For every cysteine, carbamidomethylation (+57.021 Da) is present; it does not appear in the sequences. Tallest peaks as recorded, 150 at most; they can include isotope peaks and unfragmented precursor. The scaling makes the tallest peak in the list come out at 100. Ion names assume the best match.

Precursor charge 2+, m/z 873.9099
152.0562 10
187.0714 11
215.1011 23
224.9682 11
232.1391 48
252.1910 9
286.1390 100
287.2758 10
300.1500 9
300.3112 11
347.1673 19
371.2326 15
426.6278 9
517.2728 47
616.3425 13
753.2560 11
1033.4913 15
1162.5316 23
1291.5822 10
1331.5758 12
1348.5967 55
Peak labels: 232.1391: y2; 347.1673: y3; 517.2728: y5; 616.3425: y6; 1033.4913: y10; 1162.5316: y11; 1291.5822: y12; 1348.5967: y13; 215.1011: b2; 286.1390: b3; 1331.5758: y13-NH3; 187.0714: DA internal
Peptide: VDALGEESNTDVGIDGR, 99%
Formula: C70H115N21O31
Mass error: -0.9 ppm
Bond coverage: 10 of 16

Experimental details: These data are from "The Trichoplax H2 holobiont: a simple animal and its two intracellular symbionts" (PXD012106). Taxon: Trichoplax sp. H2. The sample: material: whole animals. Digestion: trypsin. Instrument: Q Exactive (fragmentation by HCD).